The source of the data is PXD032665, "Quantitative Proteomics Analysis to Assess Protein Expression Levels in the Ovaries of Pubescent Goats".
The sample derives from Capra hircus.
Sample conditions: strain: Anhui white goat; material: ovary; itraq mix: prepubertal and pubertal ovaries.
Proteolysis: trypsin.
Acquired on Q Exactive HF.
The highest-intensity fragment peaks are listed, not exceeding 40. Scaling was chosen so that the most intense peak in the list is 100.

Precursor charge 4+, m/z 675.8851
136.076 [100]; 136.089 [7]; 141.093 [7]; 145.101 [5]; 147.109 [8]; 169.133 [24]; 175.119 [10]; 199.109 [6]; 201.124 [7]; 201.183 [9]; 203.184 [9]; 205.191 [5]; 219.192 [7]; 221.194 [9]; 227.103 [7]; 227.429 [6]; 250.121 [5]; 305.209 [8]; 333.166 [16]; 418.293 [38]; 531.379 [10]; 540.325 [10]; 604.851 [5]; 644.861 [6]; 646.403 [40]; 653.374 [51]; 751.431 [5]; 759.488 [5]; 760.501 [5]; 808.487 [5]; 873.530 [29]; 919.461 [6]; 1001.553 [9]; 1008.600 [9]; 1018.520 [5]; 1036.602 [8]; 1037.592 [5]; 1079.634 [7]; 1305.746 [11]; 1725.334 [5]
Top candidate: [iTRAQ8plex]-IIDINYYPVPEASLSNK[iTRAQ8plex]R, 0.99
Precursor mass error: +0.2 ppm | Matched intensity: 71% | Precursor neutral mass: 2699.511 Da
Peak annotations: 175.119 = y1 | 808.487 = y4 | 1008.600 = y6 | 1079.634 = y7 | 540.325 = y7++ | 604.851 = y8++ | 1305.746 = y9 | 653.374 = y9++ | 751.431 = y11++ | 418.293 = b1 | 531.379 = b2 | 646.403 = b3 | 759.488 = b4 | 873.530 = b5 | 1036.602 = b6 | 644.861 = y9-NH3++ | 199.109 = int. PE-CO | 201.124 = int. SL | 227.103 = int. PE | 136.076 = Imm-Y | 305.209 = whole tag